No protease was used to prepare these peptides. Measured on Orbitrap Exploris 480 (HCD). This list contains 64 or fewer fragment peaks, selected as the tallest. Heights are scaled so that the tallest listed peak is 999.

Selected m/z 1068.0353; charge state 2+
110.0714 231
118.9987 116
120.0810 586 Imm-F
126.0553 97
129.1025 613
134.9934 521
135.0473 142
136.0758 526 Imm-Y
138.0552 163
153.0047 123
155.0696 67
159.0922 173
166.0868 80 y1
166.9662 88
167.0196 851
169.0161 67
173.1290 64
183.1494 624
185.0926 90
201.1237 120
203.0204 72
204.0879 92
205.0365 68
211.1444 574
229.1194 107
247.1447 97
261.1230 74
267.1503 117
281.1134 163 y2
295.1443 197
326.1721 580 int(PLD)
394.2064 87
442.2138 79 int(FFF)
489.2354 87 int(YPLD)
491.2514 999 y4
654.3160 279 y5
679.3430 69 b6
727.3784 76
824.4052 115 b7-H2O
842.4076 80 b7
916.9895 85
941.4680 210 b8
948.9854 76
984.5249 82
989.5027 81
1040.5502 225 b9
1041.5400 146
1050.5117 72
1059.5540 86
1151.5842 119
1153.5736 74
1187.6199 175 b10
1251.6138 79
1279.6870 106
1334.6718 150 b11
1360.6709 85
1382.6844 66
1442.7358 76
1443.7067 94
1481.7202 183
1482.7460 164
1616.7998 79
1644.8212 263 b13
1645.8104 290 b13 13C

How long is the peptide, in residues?
Peptide length = 17 residues.

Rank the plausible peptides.
SDYKGKYVVFFFYPLDF (highly likely, 90%)

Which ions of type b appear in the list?
b6, b7, b8, b9, b10, b11 and b13.

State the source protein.
Peroxiredoxin-1 (PRDX1, Q06830, Homo sapiens), residues 32 to 48.

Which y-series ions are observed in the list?
y1, y2, y4 and y5.